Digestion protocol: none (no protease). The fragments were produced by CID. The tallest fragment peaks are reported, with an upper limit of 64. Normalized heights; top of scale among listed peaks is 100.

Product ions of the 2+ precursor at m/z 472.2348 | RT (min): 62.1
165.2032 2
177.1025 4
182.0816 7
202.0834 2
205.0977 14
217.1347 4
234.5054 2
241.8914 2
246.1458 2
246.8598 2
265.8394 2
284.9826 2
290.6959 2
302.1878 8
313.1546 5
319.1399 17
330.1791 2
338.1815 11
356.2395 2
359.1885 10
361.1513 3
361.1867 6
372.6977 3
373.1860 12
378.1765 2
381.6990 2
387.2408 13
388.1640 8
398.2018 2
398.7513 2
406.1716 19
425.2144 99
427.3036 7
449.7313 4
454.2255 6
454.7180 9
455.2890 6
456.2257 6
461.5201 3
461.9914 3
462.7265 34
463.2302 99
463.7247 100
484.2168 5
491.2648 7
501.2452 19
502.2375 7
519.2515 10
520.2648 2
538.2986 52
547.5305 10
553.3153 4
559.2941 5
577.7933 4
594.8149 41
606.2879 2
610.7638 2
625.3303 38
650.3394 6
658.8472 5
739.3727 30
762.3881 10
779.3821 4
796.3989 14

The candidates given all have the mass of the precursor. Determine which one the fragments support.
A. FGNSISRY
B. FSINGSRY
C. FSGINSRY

A, sequence FGNSISRY. Matched b and y ions: 14 for A, 8 for B and 8 for C.

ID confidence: almost certain
Identified fragments: 177.1025 a2, 182.0816 y1, 202.0834 internal NS, 205.0977 b2, 319.1399 b3, 338.1815 y2, 361.1867 y6-H2O 2+, 373.1860 b7-NH3 2+, 378.1765 a4, 381.6990 b7 2+, 388.1640 b4-H2O, 406.1716 b4, 425.2144 y3, 463.2302 precursor-H2O 2+, 463.7247 precursor-NH3 2+, 491.2648 a5, 501.2452 b5-H2O, 519.2515 b5, 538.2986 y4, 606.2879 b6, 625.3303 y5, 739.3727 y6, 762.3881 b7, 796.3989 y7